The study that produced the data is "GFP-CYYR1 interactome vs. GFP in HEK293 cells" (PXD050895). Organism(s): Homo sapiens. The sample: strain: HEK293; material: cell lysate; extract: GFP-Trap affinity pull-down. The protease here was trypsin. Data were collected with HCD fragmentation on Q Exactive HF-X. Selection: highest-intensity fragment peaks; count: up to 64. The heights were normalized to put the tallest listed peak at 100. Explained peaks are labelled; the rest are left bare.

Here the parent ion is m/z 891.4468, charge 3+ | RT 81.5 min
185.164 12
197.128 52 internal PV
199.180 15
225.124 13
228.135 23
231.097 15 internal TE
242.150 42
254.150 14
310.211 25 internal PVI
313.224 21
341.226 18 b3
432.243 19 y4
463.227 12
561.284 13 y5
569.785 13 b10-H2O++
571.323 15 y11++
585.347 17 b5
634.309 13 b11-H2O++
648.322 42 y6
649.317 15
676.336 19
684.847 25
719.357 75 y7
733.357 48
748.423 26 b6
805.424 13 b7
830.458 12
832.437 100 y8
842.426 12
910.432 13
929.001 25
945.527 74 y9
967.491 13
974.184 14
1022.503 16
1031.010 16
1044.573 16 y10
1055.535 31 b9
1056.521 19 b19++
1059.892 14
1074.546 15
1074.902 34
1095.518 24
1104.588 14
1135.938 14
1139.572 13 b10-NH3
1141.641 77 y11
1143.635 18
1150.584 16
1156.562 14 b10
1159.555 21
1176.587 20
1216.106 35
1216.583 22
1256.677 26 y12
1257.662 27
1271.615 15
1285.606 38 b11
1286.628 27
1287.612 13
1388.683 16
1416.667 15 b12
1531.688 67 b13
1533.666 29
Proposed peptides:
#1 ARIPFYGSYTEMDPVIIASEGVEK (0.99)
PTMs: none
Precursor error: -0.7 ppm
Share of listed intensity explained: 53%
Bonds covered: 16 of 23
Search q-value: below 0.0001
Observed mass: 2671.319 Da